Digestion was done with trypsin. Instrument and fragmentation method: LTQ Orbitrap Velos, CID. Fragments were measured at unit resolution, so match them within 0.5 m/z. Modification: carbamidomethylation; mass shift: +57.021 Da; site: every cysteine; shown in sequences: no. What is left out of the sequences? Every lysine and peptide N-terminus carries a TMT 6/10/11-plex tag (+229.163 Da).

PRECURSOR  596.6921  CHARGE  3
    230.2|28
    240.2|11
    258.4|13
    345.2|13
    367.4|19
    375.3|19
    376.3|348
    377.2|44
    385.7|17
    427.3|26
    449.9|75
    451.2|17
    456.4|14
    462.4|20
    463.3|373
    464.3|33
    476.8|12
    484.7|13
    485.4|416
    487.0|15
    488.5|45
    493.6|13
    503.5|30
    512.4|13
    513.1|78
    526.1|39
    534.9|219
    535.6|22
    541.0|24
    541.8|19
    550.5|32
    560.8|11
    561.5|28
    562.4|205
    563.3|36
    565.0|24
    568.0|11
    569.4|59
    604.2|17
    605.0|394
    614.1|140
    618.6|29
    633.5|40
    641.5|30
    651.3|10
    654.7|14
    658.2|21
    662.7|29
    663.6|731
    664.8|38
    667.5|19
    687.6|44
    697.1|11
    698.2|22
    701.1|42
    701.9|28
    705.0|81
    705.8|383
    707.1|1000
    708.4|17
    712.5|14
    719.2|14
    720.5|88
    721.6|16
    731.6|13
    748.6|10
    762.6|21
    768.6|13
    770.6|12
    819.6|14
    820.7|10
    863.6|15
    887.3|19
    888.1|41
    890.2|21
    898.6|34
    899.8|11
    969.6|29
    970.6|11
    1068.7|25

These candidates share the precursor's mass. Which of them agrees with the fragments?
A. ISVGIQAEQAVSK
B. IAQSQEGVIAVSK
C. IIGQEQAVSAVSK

(C)

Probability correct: 0.99
Peak annotations: 376.3 = y1, 377.2 = y1 iso1, 449.9 = b6++, 463.3 = y2, 464.3 = y2 iso1, 485.4 = a3 or b7++, 534.9 = b8++, 562.4 = y3, 563.3 = y3 iso1, 569.4 = b9-H2O++, 605.0 = b10-H2O++, 614.1 = b10++, 633.5 = y4, 641.5 = b4, 663.6 = b11++, 707.1 = b12++, 720.5 = y5, 721.6 = y5 iso1, 898.6 = b6, 899.8 = b6 iso1, 969.6 = b7, 970.6 = b7 iso1, 1068.7 = b8